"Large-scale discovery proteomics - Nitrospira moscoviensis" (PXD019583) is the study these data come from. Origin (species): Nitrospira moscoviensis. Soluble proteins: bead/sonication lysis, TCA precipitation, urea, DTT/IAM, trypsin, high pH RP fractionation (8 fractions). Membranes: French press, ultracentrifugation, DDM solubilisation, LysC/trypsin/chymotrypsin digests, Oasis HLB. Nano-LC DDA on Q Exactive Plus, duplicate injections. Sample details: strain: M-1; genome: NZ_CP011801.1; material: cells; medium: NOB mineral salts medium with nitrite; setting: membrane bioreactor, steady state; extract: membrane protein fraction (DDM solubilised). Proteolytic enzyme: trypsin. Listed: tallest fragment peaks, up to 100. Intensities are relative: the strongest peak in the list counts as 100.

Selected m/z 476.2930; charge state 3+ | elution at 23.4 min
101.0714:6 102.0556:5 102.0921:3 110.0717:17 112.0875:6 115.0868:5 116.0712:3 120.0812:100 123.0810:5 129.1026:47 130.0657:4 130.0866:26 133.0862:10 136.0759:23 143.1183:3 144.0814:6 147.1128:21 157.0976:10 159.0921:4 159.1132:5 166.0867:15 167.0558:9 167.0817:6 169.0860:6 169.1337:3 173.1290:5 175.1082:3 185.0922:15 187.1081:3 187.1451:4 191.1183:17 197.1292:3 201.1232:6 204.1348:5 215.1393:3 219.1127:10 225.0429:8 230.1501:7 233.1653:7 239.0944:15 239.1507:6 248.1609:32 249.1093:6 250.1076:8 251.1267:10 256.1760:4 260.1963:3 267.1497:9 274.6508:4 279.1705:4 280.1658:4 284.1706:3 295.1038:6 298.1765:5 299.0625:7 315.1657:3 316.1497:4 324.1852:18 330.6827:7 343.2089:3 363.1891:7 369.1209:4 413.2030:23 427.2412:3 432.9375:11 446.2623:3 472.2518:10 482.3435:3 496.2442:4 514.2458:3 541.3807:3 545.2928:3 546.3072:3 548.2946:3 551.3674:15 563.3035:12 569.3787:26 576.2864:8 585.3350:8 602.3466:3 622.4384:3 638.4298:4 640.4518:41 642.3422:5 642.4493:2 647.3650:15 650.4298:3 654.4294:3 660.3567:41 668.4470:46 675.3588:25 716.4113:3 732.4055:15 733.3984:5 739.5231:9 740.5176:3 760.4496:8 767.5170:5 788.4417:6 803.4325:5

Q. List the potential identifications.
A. VRIISVVPSLDTK, 0.99

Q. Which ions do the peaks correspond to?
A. y1 (147.11), y2 (248.16), y3 (363.19), y5 (563.30), y6 (660.36), y6++ (330.68), b2 (256.18), b4 (482.34), b5 (569.38), b6 (668.45), b7 (767.52), y1-H2O (129.10), y1-NH3 (130.09), y2-H2O (230.15), y2-NH3++ (116.07), y5-H2O (545.29), y6-H2O (642.34), b2-NH3 (239.15), b2-NH3++ (120.08), b4-NH3++ (233.17), b5-H2O (551.37), b6-H2O (650.43), a5 (541.38), a6 (640.45), a7 (739.52), int PSL-H2O (280.17), int PSL (298.18), int SLD (316.15), int PSLD (413.20), immonium R-NH3 (112.09)
Likely also present: FAFIERAP/2 at m/z 475.76, with y2 (187.11), b2 (219.11), y3 (343.21), y4 (472.25), y5 (585.34), y6 (732.41)